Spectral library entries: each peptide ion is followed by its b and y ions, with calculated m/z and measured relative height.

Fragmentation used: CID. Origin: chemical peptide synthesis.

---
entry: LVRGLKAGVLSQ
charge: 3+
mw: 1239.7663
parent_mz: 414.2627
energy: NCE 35
Mz: [147.076,234.108,334.234,347.193,369.261,398.264,408.253,447.798,504.340,539.366,547.856]
height: [12,15,3,2,2,1,27,7,100,34,68]
ann: ["y(1)","y(2)","b(6)²⁺","y(3)","b(3)","b(8)²⁺","y(8)²⁺","b(9)²⁺","b(10)²⁺","b(5)","b(11)²⁺"]

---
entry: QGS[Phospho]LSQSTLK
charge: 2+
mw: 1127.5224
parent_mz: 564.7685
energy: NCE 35
Mz: [186.087,260.197,288.671,332.187,353.086,361.245,448.277,466.170,472.228,500.739,553.202,576.335,663.367,681.260,768.292,776.451,943.450,982.424,1000.471]
height: [3,12,1,3,5,19,65,2,4,3,3,45,100,3,1,14,4,2,3]
ann: ["b(2)","y(2)","y(5)²⁺","y(6)²⁺","b(3)","y(3)","y(4)","b(4)","y(8)²⁺","y(9)²⁺","b(5)","y(5)","y(6)","b(6)","b(7)","y(7)","y(8)","b(9)","y(9)"]

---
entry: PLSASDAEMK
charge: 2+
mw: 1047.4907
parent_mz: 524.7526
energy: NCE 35
Mz: [211.144,278.153,298.176,369.213,456.245,476.226,478.233,571.272,593.260,680.292,751.329,771.352,838.361,902.392,951.445]
height: [17,10,6,3,2,1,8,6,3,12,11,9,100,2,8]
ann: ["b(2)","y(2)","b(3)","b(4)","b(5)","y(9)²⁺","y(4)","b(6)","y(5)","y(6)","y(7)","b(8)","y(8)","b(9)","y(9)"]

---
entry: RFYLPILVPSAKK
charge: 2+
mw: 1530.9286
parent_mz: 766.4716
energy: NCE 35
Mz: [275.208,346.245,433.277,452.276,467.240,501.810,530.330,580.324,629.398,677.377,693.419,742.482,790.461,903.545,952.619,1002.614,1065.703,1186.698,1257.735,1375.835,1385.830]
height: [2,1,1,2,1,1,35,6,6,2,1,5,8,20,6,100,1,4,15,3,11]
ann: ["y(2)","y(3)","y(4)","b(7)²⁺","b(3)","b(8)²⁺","y(5)","b(4)","y(6)","b(5)","b(12)²⁺","y(7)","b(6)","b(7)","y(9)","b(8)","y(10)","b(10)","b(11)","y(12)","b(12)"]

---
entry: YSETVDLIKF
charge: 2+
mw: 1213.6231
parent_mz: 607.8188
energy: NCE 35
Mz: [251.103,294.181,318.192,380.145,407.265,481.193,482.771,520.349,525.279,526.287,580.261,635.376,695.288,734.445,808.372,835.492,921.456,964.535,1049.551,1051.567]
height: [23,100,2,4,19,11,3,20,21,2,22,55,15,28,15,43,93,61,37,17]
ann: ["b(2)","y(2)","y(5)²⁺","b(3)","y(3)","b(4)","y(8)²⁺","y(4)","b(9)²⁺","y(9)²⁺","b(5)","y(5)","b(6)","y(6)","b(7)","y(7)","b(8)","y(8)","b(9)","y(9)"]

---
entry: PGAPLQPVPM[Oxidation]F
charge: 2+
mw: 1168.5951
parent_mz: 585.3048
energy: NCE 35
Mz: [166.086,226.119,313.122,410.174,436.255,509.243,564.314,606.296,661.367,734.354,760.435,857.488,944.491,1004.523]
height: [3,6,14,76,12,3,100,98,2,12,81,13,17,26]
ann: ["y(1)","b(3)","y(2)","y(3)","b(5)","y(4)","b(6)","y(5)","b(7)","y(6)","b(8)","b(9)","y(8)","b(10)"]